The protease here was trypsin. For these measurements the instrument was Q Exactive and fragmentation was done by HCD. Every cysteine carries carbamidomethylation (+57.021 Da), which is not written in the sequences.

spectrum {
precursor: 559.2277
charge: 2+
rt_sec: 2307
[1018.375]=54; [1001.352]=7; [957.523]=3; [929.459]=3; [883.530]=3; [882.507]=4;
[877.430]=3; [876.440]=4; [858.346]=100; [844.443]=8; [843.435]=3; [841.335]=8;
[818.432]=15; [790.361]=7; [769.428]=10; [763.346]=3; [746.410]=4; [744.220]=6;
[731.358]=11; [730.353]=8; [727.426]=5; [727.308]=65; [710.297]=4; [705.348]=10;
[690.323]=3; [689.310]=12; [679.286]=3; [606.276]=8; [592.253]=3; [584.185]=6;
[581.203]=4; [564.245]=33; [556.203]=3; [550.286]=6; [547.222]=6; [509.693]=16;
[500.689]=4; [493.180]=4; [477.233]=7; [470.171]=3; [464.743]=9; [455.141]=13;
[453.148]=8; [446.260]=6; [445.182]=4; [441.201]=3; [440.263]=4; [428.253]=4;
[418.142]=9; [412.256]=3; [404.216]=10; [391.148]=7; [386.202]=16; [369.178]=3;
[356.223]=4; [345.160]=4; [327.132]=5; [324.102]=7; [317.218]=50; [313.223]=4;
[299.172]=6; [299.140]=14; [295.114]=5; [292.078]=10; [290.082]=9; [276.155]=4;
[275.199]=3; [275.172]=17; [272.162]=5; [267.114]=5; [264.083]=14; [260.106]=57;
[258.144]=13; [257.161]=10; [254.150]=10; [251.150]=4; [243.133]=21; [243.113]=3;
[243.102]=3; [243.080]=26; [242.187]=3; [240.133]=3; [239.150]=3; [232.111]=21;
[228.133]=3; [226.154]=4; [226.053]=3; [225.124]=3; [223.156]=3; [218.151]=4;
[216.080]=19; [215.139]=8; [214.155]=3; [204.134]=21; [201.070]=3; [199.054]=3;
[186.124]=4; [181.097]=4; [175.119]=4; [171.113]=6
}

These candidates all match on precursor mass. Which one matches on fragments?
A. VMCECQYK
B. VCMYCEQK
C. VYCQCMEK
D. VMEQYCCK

VCMYCEQK, listed as B.

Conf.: firm, 99%
Fragment ions:
a2 232.111
y2-H2O 257.161
y2-NH3 258.144
b2 260.106
internal-CM-CO 264.083
internal-MY-CO 267.114
y2 275.172
internal-CE 290.082
internal-CM 292.078
internal-MY 295.114
internal-YC 324.102
y3-H2O 386.202
b3 391.148
y3 404.216
internal-CEQ 418.142
internal-CMY 455.141
y7-H2O 2+ 500.689
y7 2+ 509.693
y4-NH3 547.222
y4 564.245
internal-YCEQ 581.203
internal-MYCE 584.185
y5 727.308
y6 858.346
y7-NH3 1001.352
y7 1018.375
Apparently also in the isolation window: VAQLVENSEK [z=2] - b2 171.113, y2 276.155, b3 299.172, b4 412.256, y4 477.233, y5 606.276